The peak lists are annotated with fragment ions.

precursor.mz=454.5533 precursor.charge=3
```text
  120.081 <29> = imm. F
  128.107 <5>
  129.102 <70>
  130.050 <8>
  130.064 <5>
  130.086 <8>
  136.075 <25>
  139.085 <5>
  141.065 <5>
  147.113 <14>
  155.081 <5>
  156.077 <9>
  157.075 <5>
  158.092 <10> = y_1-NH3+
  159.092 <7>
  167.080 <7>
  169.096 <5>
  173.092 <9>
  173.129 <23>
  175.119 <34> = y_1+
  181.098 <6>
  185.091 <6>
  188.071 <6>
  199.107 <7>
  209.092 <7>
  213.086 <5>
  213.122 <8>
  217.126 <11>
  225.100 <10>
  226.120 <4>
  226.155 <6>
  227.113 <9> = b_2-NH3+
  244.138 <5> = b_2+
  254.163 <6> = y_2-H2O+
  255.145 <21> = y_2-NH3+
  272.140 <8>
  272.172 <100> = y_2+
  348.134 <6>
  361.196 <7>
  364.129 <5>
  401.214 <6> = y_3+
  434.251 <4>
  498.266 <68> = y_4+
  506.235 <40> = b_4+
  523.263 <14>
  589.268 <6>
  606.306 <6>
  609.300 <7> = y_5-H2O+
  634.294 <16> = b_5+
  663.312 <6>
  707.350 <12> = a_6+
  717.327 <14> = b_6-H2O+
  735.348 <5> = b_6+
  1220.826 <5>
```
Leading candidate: SRFDQTEPEPR
Confidence: 0.99
Mods: none | Calculated mass: 1360.6371 Da | Explained intensity: 51% | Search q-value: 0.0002 | Order not shown by the fragments: S1-R2, F3-D4

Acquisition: Trypsin shaving of the conidial surface of four Aspergillus species (A. fumigatus, A. fischeri, A. oerlinghausenensis, A. lentulus) in resting and swollen (4 h germinated) conidia. The aim is to find surface proteins unique to A. fumigatus. Three biological replicates per species. Recorded for this sample: material: conidial surface peptides (trypsin shaving); medium: potato dextrose agar. Proteolytic enzyme: trypsin. The instrument was Q Exactive HF.